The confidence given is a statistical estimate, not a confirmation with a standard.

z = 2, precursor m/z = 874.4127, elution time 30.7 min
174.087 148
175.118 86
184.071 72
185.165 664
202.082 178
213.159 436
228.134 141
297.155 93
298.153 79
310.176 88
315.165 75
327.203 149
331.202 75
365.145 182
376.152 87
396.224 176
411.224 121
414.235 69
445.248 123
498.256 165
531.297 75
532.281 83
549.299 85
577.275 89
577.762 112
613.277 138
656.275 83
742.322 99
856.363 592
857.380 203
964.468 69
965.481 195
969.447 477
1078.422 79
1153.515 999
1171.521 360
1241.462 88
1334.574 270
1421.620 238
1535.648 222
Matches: {"VLNSYW(+15.99)INEDSTYK": "90%"}
Mods: oxidation on W6 | Elemental formula: C79H114N18O27 | Theoretical neutral mass: 1746.8101 Da | Matched intensity: 81% | Bond coverage: 11 of 13 | Precursor neutral mass: 1746.811 Da
Fragment ions: 1153.515 = y9-H2O+; 185.165 = a2+; 856.363 = y7+; 969.447 = y8+; 213.159 = b2+; 1171.521 = y9+; 1334.574 = y10+; 1421.620 = y11+; 1535.648 = y12+; 365.145 = internal NSY; 202.082 = internal NS; 396.224 = b4-H2O+; 498.256 = y4+; 327.203 = b3+; 174.087 = internal NS-CO; 228.134 = internal LN; 613.277 = y5+; 411.224 = y3+; 577.762 = y9-NH3++; 742.322 = y6+; 297.155 = internal LNS-H2O; 310.176 = y2+; 315.165 = internal LNS; 184.071 = internal NS-H2O; 414.235 = b4+

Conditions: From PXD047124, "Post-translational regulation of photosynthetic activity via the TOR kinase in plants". In terms of species, the sample is from Nicotiana benthamiana. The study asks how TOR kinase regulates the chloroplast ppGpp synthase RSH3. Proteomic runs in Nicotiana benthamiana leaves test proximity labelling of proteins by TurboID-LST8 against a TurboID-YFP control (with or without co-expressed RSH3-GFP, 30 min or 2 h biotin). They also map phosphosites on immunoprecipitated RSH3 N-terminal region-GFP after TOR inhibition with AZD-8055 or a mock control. The sample: material: leaf; treatment: biotin labelling; time: 30 min; extract: streptavidin enrichment of biotinylated proteins. Protease used: trypsin. MS instrument: Q Exactive | fragmentation: HCD.